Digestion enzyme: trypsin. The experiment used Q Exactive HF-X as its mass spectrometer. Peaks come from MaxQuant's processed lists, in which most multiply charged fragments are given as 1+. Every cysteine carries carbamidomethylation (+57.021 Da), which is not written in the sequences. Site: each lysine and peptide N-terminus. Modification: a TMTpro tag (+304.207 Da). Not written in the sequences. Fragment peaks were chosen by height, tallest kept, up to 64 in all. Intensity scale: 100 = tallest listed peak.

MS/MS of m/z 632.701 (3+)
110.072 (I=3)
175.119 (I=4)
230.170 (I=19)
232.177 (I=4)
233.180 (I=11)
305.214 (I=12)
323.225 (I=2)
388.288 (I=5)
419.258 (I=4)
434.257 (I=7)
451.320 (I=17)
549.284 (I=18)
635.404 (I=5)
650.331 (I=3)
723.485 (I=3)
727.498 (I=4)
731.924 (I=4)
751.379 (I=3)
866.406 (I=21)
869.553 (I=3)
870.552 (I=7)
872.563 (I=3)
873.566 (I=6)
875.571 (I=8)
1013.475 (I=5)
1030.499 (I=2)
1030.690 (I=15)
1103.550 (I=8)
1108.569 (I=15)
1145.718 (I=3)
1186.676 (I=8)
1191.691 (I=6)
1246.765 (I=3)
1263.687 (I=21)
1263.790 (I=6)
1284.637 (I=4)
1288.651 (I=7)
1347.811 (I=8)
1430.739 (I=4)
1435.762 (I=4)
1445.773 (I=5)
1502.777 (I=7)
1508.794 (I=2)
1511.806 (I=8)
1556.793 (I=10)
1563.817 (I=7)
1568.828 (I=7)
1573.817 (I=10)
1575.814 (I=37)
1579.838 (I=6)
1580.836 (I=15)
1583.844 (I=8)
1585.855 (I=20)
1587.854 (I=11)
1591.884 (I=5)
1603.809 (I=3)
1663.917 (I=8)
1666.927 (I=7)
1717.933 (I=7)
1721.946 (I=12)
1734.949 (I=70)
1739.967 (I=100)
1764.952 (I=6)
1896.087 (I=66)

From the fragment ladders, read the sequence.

Precursor neutral mass is 1895.081 Da (m/z 632.701, charge state 3+).

The y-ion series, read from the C-terminus, with a start of 19.018 (water plus a proton):
y1 451.320: +432.302 = K(+304.21)
y3 1030.690: +579.370 = a gap that may be F + K(+304.21) (this step gives no order)
y4 1145.718: +115.028 = D
y5 1246.765: +101.047 = T
y6 1347.811: +101.046 = T
Mass difference, last y ion to MH+: 548.28 = a gap that may be D + E, or M(+15.99) + P, after taking off the terminal +304.21 (this step gives no order)

b series, reading in from the N-terminus, initial value a proton (1.007):
b1 434.257: +433.250 = E with the terminal +304.21
b2 549.284: +115.027 = D
b3 650.331: +101.047 = T
b4 751.379: +101.048 = T
b5 866.406: +115.027 = D
b6 1013.475: +147.069 = F
b7 1445.773: +432.298 = K(+304.21)
Remaining mass between the last b ion and MH+ - H2O: 432.30 = K(+304.21)

EDTTDFKK is the matched peptide, and its calculated mass is 1895.082 Da.

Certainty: almost certain, 99%
Identified fragments: 305.214 [intact tag], 434.257 [b1], 451.320 [y1], 549.284 [b2], 650.331 [b3], 731.924 [y7(2+)], 751.379 [b4], 866.406 [b5], 1013.475 [b6], 1030.690 [y3], 1145.718 [y4], 1246.765 [y5], 1347.811 [y6], 1445.773 [b7], 1896.087 [parent]